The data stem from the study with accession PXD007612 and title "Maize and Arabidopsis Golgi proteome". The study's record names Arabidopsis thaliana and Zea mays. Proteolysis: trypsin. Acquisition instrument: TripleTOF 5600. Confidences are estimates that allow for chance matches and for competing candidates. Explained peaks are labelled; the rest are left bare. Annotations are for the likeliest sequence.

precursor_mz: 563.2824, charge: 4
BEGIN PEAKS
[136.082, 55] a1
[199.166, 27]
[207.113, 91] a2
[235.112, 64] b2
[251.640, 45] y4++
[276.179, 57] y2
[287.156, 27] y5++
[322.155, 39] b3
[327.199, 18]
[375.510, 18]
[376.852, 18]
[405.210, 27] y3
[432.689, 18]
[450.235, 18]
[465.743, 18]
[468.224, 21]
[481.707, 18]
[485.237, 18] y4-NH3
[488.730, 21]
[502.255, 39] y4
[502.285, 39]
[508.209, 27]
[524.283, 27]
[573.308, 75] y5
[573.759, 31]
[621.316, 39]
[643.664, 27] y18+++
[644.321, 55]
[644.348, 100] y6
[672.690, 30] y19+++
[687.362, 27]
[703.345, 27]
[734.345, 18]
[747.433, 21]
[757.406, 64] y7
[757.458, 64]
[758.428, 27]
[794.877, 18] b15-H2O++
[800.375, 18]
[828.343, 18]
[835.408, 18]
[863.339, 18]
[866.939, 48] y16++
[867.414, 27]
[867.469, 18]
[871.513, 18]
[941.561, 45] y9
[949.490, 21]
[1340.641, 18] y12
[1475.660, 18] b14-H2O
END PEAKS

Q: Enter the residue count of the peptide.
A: Number of residues: 21.

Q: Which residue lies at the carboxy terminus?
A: Arginine [R].

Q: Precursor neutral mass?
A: Evaluating 4 × (m/z − 1.00728) gives 2249.100 Da.

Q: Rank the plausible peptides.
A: YASPVPSHADHM[Oxidation]AILAAPETR
Reliability: 98%

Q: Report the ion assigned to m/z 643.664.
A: The ion y18+++ accounts for m/z 643.664: the last 18 residues (PVPSHADHMAILAAPETR), charge 3+.